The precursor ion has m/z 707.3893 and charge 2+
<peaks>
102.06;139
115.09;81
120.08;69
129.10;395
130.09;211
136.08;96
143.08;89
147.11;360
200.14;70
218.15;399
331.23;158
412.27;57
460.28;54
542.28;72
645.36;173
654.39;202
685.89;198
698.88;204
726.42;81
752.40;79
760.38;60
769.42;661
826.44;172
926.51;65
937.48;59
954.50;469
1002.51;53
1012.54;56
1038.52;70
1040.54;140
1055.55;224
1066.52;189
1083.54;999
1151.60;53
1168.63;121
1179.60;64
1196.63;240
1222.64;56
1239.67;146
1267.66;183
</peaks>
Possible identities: unknown
Observed mass: 1412.764 Da

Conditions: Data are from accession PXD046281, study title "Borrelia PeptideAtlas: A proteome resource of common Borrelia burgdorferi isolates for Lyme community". Sample origin: Borreliella burgdorferi. Sample conditions: run type: fraction series; strain: B31-5A4; extract: total proteome, high pH reversed-phase fractionation; fraction: fraction 10.